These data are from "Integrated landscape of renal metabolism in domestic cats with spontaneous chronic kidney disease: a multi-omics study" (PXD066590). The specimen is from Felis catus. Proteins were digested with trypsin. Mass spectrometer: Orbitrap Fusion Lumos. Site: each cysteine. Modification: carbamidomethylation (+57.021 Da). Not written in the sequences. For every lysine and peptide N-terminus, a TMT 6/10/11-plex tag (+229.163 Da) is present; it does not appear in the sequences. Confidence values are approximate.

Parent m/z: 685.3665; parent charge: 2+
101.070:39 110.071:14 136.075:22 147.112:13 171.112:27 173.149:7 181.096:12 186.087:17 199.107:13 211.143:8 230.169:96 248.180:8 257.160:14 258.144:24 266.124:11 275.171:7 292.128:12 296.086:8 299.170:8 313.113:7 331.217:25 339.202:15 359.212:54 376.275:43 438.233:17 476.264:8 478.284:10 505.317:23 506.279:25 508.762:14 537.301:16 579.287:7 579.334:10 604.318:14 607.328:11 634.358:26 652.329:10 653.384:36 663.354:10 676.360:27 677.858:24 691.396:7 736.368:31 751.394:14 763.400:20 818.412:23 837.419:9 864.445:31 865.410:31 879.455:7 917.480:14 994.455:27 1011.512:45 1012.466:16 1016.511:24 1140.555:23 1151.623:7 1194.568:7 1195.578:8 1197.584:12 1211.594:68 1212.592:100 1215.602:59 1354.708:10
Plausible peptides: {"FETEEEK": "75%", "EFTEEEK": "25%"}
Neutral mass: 1368.718 Da
Peak annotations under the best match: 230.169: intact tag; 376.275: y1; 478.284: a2; 505.317: y2; 506.279: b2; 579.334: a3; 607.328: b3; 634.358: y3; 676.360: precursor-H2O²⁺; 736.368: b4; 763.400: y4; 837.419: a5; 864.445: y5; 865.410: b5; 994.455: b6